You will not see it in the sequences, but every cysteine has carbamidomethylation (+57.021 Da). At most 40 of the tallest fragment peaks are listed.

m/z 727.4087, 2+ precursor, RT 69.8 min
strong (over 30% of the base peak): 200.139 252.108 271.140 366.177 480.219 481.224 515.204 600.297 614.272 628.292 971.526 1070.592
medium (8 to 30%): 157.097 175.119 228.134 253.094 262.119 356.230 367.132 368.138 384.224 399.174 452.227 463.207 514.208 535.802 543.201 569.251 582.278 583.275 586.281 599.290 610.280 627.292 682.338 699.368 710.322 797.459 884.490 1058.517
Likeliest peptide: GVNIVSSSHLVSVR (99%)
Molecular formula: C62H108N20O20 | Monoisotopic mass: 1452.8049 Da | Mass error: -1.4 ppm | Backbone bonds with an ion: 7 of 13 | Protein match: Transcription regulator (MarR family) (Rmet_1871, Q1LM76) | Protein positions: 30-43 | Protein's organism: Cupriavidus metallidurans | Order taken from the database: G1-V2, S8-V13
Peak identities:
157.10 b2
175.12 y1
271.14 b3
356.23 a4
384.22 b4
535.80 y10^2+
797.46 y7
884.49 y8
971.53 y9
1070.59 y10

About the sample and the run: Source organism: Cupriavidus metallidurans CH34. Proteolysis was carried out with trypsin. These are HCD spectra acquired on Orbitrap Exploris 480.